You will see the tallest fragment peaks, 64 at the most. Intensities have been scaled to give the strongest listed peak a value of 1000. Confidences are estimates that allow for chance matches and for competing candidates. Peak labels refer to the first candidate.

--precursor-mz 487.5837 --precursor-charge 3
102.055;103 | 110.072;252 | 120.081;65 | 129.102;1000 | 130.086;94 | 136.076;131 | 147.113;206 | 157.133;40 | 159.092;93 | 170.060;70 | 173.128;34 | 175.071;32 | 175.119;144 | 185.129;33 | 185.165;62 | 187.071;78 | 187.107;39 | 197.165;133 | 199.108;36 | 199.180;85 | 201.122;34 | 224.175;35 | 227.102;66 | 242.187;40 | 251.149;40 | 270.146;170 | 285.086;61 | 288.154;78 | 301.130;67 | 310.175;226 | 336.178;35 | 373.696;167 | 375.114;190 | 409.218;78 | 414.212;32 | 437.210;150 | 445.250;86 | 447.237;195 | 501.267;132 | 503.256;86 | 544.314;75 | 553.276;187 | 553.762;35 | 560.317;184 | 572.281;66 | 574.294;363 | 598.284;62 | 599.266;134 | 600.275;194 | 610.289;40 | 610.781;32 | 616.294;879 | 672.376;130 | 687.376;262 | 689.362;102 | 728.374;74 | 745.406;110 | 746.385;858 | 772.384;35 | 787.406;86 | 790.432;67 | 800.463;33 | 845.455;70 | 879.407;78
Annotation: 129.102 is y1-H2O, 616.294 is b6, 746.385 is y6, 110.072 is immonium H, 310.175 is y2, 147.113 is y1, 447.237 is y3, 375.114 is SGDD internal, 560.317 is y4, 373.696 is y6^2, 599.266 is b6-NH3, 501.267 is b5, 136.076 is immonium Y, 102.055 is immonium E, 689.362 is y5, 130.086 is y1-NH3, 187.071 is GE internal, 728.374 is y6-H2O, 845.455 is y7, 301.130 is HY internal, 598.284 is b6-H2O, 610.289 is y11^2, 251.149 is LH internal, 242.187 is b2, 224.175 is b2-H2O, 772.384 is b8, 336.178 is y5-H2O^2, 173.128 is LS-CO internal, 201.122 is LS internal, 414.212 is LHY internal
Leading candidate: KLSGDDVGELHYK (very strong)
Modifications: none
Formula: C64H101N17O22
Theoretical neutral mass: 1459.7307 Da
Bond coverage: 9 of 12
Measured neutral mass: 1459.729 Da
Specificity: one end was not made by the enzyme
Order not shown by the fragments: K1-L2, S3-D5

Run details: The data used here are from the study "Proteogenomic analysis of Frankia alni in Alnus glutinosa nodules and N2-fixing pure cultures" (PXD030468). Experimental condition: organism: Frankia alni; strain: ACN14a. The peptides come from proteins digested with trypsin. Measured on Q Exactive HF.